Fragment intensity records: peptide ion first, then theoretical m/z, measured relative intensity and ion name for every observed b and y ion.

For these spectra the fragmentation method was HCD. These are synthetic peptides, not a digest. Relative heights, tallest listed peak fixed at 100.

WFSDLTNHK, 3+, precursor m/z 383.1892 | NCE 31
147.113 29 "y1"
250.135 20 "y4 2+"
284.172 52 "y2"
306.677 34 "y5 2+"
334.155 5 "b2"
364.190 7 "y6 2+"
398.215 52 "y3"
407.706 18 "y7 2+"
481.241 29 "y8 2+"
499.262 100 "y4"
612.346 35 "y5"
727.373 37 "y6"
814.405 50 "y7"

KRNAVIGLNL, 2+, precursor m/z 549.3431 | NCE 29
132.102 8 "y1"
246.145 70 "y2"
285.203 1 "b2"
341.722 8 "b6 2+"
359.229 4 "y3"
370.232 15 "b7 2+"
416.250 7 "y4"
426.774 38 "b8 2+"
470.283 11 "b4"
483.796 79 "b9 2+"
529.334 11 "y5"
569.352 42 "b5"
682.436 65 "b6"
739.457 44 "b7"
852.541 100 "b8"
966.584 17 "b9"
969.584 3 "y9"

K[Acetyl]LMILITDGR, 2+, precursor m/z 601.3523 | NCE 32
175.119 12 "y1"
232.140 14 "y2"
284.197 50 "b2"
415.237 34 "b3"
448.215 15 "y4"
528.321 5 "b4"
561.299 20 "y5"
641.405 4 "b5"
674.383 42 "y6"
787.467 42 "y7"
918.508 100 "y8"
1031.592 7 "y9"